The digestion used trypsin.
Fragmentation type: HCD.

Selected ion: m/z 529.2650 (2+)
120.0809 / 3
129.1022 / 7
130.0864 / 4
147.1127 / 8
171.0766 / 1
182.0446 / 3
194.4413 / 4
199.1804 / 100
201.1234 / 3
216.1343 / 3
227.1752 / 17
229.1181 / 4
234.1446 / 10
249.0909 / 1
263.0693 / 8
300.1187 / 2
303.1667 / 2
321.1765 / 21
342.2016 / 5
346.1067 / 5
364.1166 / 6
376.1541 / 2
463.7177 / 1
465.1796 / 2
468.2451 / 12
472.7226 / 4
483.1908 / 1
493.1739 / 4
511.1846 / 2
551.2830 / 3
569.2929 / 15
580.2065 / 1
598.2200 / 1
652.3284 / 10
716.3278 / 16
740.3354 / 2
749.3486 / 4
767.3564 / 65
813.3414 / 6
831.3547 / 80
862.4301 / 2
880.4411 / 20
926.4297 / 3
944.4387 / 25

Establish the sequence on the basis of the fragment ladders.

The precursor has m/z 529.2650 and charge 2+, which gives a neutral mass of 1056.515 Da.

With water plus a proton (19.018) as the starting point, the y ladder from the C-terminus reads:
y1 147.1127: +128.0949 = K
y2 234.1446: +87.0319 = S
y3 321.1765: +87.0319 = S
y4 468.2451: +147.0686 = F
y5 569.2929: +101.0478 = T
y6 716.3278: +147.0349 = M(+15.99)
y7 831.3547: +115.0269 = D
y8 944.4387: +113.0840 = L/I
Whole peptide (MH+) minus the last y ion: 113.08 = L/I

Starting from a proton (1.007), the b series reads from the N-terminus:
b2 227.1752: +226.1679 = possibly L/I + L/I
b3 342.2016: +115.0264 = D

matched_peptide = LLDM[Oxidation]TFSSK; calculated_mass = 1056.516 Da. These steps cannot tell L from I.

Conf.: 99%
Interpreted peaks: 120.0809 F immonium, 129.1022 y1-H2O, 130.0864 y1-NH3, 147.1127 y1, 199.1804 a2, 201.1234 internal-LD-CO, 216.1343 y2-H2O, 227.1752 b2, 229.1181 internal-LD, 234.1446 y2, 249.0909 internal-M[Oxidation]T, 263.0693 internal-DM[Oxidation], 303.1667 y3-H2O, 321.1765 y3, 342.2016 b3, 346.1067 internal-DM[Oxidation]T-H2O, 364.1166 internal-DM[Oxidation]T, 376.1541 internal-LDM[Oxidation], 463.7177 y8-H2O²⁺, 468.2451 y4, 472.7226 y8²⁺, 483.1908 internal-M[Oxidation]TFS, 511.1846 internal-DM[Oxidation]TF, 551.2830 y5-H2O, 569.2929 y5, 652.3284 y6-CH4SO, 716.3278 y6, 767.3564 y7-CH4SO, 813.3414 y7-H2O, 831.3547 y7, 880.4411 y8-CH4SO, 926.4297 y8-H2O, 944.4387 y8